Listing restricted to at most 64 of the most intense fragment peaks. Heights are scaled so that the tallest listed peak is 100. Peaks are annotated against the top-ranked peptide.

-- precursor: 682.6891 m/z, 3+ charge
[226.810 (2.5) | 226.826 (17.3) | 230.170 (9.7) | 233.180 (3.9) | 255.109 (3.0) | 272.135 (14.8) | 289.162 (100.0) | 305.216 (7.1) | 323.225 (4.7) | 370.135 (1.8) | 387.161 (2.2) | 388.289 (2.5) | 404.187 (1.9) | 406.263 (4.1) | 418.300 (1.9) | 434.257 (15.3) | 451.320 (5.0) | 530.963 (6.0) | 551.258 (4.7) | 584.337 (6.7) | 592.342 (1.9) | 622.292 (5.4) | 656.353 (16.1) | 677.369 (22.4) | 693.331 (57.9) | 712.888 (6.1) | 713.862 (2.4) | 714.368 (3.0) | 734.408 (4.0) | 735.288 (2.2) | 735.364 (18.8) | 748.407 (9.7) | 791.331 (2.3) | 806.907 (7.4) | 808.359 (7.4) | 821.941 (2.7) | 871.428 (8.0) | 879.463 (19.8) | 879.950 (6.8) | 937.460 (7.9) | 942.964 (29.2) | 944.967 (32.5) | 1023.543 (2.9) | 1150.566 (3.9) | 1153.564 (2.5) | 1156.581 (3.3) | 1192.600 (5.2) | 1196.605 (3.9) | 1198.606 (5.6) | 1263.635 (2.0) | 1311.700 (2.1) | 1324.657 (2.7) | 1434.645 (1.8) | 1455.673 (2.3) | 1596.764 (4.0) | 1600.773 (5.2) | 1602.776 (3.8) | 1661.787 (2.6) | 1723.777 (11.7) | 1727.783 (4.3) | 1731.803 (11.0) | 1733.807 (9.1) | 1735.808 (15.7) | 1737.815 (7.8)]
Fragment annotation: y2 (289.162) | y3 (404.187) | y4 (551.258) | y5 (622.292) | y6 (693.331) | y7 (808.359) | y9 (1311.700) | y9++ (656.353) | y10++ (713.862) | y11++ (806.907) | b1 (434.257) | b3 (735.364) | b4++ (584.337) | b6++ (677.369) | b7++ (712.888) | b8++ (748.407) | b9++ (821.941) | y2-NH3 (272.135) | y3-NH3 (387.161) | y7-NH3 (791.331) | a1 (406.263) | a2 (592.342) | tag ion (305.216) | y10++ M+1 (714.368)
First choice: (tmtpro)-EWDK(tmtpro)ADAAFDNR
Reliability: 0.99
Modified residues: a TMTpro tag on the N-terminus and a TMTpro tag on K4; Precursor mass error: -0.4 ppm; Intensity explained: 54%; Cleavages seen: 10 of 11; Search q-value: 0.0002; Observed mass: 2045.045 Da; Order not shown by the fragments: N11-R12

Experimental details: Digestion protease: trypsin. Tandem mass spectra were obtained on Orbitrap Fusion Lumos.